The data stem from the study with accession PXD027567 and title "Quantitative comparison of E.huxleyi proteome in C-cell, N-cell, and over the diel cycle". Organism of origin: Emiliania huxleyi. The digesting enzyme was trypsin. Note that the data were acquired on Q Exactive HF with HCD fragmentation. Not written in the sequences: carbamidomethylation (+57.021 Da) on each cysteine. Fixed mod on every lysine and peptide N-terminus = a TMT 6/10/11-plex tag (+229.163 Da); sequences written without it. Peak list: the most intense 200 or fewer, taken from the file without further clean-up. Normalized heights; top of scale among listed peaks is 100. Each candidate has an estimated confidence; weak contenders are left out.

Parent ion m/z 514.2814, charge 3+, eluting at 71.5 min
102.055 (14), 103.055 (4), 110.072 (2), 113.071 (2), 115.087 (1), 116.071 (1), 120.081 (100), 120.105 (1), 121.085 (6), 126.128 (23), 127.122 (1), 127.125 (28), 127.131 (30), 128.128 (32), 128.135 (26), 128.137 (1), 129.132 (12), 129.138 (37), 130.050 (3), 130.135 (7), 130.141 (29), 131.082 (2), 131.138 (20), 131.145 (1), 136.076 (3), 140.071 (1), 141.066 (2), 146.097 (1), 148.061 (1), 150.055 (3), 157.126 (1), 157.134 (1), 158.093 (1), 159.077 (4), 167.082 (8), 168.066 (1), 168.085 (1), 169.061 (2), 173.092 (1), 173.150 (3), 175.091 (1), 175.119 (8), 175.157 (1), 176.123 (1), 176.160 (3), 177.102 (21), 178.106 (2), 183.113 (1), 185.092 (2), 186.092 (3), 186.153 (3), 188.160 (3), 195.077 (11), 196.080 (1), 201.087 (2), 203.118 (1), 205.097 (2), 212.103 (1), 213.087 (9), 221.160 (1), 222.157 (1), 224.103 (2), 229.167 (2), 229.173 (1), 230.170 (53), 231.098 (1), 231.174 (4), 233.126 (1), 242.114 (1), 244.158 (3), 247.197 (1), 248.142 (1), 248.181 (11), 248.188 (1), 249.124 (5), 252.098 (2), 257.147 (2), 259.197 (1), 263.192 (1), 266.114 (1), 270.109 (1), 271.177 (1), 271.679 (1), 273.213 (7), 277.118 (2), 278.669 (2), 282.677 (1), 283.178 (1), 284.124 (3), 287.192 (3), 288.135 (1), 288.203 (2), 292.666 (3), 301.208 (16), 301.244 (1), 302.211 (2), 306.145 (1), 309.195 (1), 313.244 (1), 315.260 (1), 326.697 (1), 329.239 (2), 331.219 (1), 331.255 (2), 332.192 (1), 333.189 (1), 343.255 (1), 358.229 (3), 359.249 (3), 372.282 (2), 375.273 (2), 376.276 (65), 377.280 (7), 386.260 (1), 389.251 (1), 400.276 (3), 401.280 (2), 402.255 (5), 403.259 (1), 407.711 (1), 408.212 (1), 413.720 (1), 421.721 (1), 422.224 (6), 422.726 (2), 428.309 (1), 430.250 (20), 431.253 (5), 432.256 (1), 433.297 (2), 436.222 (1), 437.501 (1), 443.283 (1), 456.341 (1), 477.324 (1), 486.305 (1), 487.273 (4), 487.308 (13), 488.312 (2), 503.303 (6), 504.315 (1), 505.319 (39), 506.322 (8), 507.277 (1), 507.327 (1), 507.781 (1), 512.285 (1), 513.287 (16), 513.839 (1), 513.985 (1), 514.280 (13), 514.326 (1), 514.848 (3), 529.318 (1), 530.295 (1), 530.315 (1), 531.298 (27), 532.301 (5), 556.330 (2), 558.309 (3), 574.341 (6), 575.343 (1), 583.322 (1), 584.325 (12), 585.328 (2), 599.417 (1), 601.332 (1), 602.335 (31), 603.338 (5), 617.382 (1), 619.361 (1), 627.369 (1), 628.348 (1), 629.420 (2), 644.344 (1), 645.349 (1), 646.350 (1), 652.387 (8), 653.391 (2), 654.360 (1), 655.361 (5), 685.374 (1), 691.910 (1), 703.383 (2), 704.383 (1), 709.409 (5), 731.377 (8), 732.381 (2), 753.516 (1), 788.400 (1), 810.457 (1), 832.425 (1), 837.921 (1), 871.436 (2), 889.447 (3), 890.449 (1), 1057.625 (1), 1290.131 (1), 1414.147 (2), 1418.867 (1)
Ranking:
1. AETAETGFEK	99%
Formula: C62[13C]8H111N13[15N]2O23
Theoretical neutral mass: 1539.8186 Da
Error: +2.4 ppm
Matched intensity: 79%
Bonds covered: 9 of 9
Observed mass: 1539.822 Da
Order taken from the database: none
Assigned peaks: 102.055 [Imm-E] | 120.081 [Imm-F] | 121.085 [Imm-F isotope] | 126.128 [tag reporter] | 127.122 [tag reporter] | 127.125 [tag reporter] | 127.131 [tag reporter] | 128.128 [tag reporter] | 128.135 [tag reporter] | 128.137 [tag reporter] | 129.132 [tag reporter] | 129.138 [tag reporter] | 130.135 [tag reporter] | 130.141 [tag reporter] | 131.082 [int(TG-CO)] | 131.138 [tag reporter] | 131.145 [tag reporter] | 141.066 [int(TG-H2O)] | 159.077 [int(TG)] | 173.092 [int(TA)] | 177.102 [int(GF-CO)] | 178.106 [int(GF-CO) isotope] | 201.087 [int(AE)] | 205.097 [int(GF)] | 213.087 [int(ET-H2O)] | 230.170 [intact tag] | 231.098 [int(ET)] | 231.174 [intact tag isotope] | 244.158 [y2-H2O++] | 249.124 [int(FE-CO)] | 273.213 [a1] | 277.118 [int(FE)] | 288.135 [int(TGF-H2O)] | 301.208 [b1] | 302.211 [b1 isotope] | 306.145 [int(TGF)] | 326.697 [y3++] | 359.249 [y1-NH3] | 376.276 [y1] | 377.280 [y1 isotope] | 402.255 [a2] | 403.259 [a2 isotope] | 430.250 [b2] | 431.253 [b2 isotope] | 432.256 [b2 2nd isotope] | 487.308 [y2-H2O] | 488.312 [y2-H2O isotope] | 503.303 [a3] | 505.319 [y2] | 506.322 [y2 isotope] | 507.327 [y2 2nd isotope] | 514.280 [parent+++] | 531.298 [b3] | 532.301 [b3 isotope] | 574.341 [a4] | 575.343 [a4 isotope] | 584.325 [b4-H2O] | 585.328 [b4-H2O isotope] | 602.335 [b4] | 603.338 [b4 isotope] | 652.387 [y3] | 653.391 [y3 isotope] | 703.383 [a5] | 704.383 [a5 isotope] | 709.409 [y4] | 731.377 [b5] | 732.381 [b5 isotope] | 810.457 [y5] | 832.425 [b6] | 871.436 [b7-H2O] | 889.447 [b7] | 890.449 [b7 isotope]